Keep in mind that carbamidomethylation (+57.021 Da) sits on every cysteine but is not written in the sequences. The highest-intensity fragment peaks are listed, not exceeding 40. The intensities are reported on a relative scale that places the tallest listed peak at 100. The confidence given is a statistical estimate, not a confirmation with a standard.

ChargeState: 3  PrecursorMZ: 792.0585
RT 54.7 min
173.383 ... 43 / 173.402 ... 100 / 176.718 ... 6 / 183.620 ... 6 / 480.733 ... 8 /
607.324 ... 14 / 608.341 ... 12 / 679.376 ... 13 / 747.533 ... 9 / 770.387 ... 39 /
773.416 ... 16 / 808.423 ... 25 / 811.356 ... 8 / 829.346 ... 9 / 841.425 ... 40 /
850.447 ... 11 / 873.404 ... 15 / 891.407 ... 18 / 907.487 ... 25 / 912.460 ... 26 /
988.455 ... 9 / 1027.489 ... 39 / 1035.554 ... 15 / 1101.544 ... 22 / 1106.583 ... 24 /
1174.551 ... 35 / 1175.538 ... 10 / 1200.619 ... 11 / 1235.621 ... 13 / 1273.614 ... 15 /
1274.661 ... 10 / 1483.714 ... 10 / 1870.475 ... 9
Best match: W[+31.9898]LELTESPIVFDAAYDFLGR
Match confidence: 0.35
Precursor neutral mass: 2373.154 Da
Fragment matches: y5 at 607.324 | y6 at 770.387 | y7 at 841.425 | y8 at 912.460 | y9 at 1027.489 | y10 at 1174.551 | y11 at 1273.614 | b7 at 891.407 | b8 at 988.455 | b9 at 1101.544 | b10 at 1200.619 | b7-H2O at 873.404

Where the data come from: Sampled organism(s): Ferrimicrobium acidiphilum DSM 19497. The sample: run type: fraction series; strain: DSM 19497; material: cells; fraction: basic reverse phase fraction 03. The proteins had been digested by trypsin. Fragmentation by HCD; spectra measured on Orbitrap Fusion.